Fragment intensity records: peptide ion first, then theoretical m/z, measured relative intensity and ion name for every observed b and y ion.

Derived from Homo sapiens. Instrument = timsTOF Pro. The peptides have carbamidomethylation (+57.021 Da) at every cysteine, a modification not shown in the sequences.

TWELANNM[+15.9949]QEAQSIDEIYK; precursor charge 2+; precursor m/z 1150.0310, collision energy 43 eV
> 288.134 / 91 b2
> 310.176 / 88 y2
> 417.177 / 81 b3
> 423.260 / 100 y3
> 530.261 / 76 b4
> 552.303 / 64 y4
> 601.298 / 92 b5
> 667.330 / 33 y5
> 715.341 / 40 b6
> 780.414 / 70 y6
> 867.446 / 63 y7
> 976.419 / 65 b8
> 995.504 / 66 y8
> 1066.542 / 90 y9

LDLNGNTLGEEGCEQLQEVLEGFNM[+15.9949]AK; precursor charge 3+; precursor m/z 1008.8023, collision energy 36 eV
> 365.185 / 52 y3
> 479.228 / 66 y4
> 577.282 / 52 y10²⁺
> 626.297 / 45 y5
> 627.310 / 34 b6
> 683.318 / 100 y6
> 728.357 / 37 b7
> 812.361 / 19 y7
> 841.441 / 40 b8
> 925.445 / 56 y8
> 1024.513 / 30 y9
> 1027.505 / 42 b10
> 1092.483 / 53 y19²⁺
> 1149.025 / 45 y20²⁺
> 1281.614 / 6 y11
> 1373.600 / 18 b13

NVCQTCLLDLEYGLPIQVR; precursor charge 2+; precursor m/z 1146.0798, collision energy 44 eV
> 274.187 / 92 y2
> 374.149 / 73 b3
> 402.246 / 90 y3
> 502.208 / 25 b4
> 515.330 / 34 y4
> 612.383 / 48 y5
> 725.467 / 97 y6
> 763.286 / 66 b6
> 782.488 / 100 y7
> 876.370 / 88 b7
> 945.552 / 40 y8
> 989.454 / 81 b8
> 1074.594 / 94 y9
> 1104.481 / 81 b9
> 1187.678 / 60 y10
> 1217.565 / 27 b10
> 1302.705 / 43 y11
> 1346.608 / 62 b11
> 1415.789 / 56 y12